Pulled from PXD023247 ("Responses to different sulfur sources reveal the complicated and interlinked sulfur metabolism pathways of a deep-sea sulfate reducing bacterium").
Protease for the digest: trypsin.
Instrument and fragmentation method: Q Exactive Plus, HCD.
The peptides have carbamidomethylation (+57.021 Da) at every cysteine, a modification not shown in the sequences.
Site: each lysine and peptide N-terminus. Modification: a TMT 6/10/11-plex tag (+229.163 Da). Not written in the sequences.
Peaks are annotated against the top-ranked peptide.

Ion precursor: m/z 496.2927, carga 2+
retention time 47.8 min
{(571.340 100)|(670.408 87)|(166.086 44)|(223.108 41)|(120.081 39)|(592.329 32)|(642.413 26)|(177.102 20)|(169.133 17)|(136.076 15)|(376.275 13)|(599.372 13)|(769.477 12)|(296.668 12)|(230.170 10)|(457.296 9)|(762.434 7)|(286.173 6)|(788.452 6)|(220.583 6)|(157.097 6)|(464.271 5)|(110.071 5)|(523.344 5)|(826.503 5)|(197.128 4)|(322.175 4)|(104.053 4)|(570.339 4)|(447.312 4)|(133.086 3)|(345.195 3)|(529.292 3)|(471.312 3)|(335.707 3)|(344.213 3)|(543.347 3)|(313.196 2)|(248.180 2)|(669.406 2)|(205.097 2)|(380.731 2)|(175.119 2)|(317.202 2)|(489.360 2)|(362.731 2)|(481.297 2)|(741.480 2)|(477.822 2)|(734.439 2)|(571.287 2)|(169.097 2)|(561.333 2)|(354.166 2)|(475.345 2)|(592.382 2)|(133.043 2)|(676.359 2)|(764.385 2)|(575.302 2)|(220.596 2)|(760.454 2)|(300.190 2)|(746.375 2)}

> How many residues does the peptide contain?
8 amino acid residues.

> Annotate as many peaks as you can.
{"166.086": "y1", "223.108": "y2", "322.175": "y3", "344.213": "b2", "457.296": "b3", "571.340": "b4", "670.408": "b5", "769.477": "b6", "826.503": "b7", "205.097": "y2-H2O", "543.347": "a4", "642.413": "a5", "741.480": "a6", "157.097": "internal-VG", "120.081": "imm. F", "230.170": "whole tag"}

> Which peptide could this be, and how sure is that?
1. GGLNVVGF: 0.99